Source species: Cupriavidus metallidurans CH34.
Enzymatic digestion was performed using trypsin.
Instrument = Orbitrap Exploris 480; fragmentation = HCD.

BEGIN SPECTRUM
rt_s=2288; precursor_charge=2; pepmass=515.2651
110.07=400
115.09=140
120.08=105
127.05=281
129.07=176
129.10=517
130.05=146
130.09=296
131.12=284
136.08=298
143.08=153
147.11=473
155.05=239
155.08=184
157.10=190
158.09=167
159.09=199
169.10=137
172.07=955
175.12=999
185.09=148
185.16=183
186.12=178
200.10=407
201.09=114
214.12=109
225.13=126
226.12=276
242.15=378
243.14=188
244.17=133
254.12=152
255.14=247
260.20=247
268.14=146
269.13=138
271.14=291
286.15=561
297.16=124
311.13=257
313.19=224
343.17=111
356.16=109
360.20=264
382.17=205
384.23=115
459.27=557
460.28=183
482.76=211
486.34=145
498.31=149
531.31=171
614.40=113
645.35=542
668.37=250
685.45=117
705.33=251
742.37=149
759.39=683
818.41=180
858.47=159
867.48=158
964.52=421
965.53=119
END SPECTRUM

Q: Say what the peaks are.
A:
- y1+ +R, 175.12
- y3+ +NA, 360.20
- y4+ +V, 459.27
- y5+ +W, 645.35
- y6+ +N, 759.39
- y7+ +V, 858.47
- b2+ +GN, 172.07
- b3+ +V, 271.14
- y1-NH3+, 158.09
- y3-NH3+, 343.17
- y6-NH3+, 742.37
- b2-NH3+, 155.05
- b3-NH3+, 254.12
- a3+, 243.14
- imm W, 159.09

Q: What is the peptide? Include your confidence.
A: GNVNWVNAR (confidence 0.99)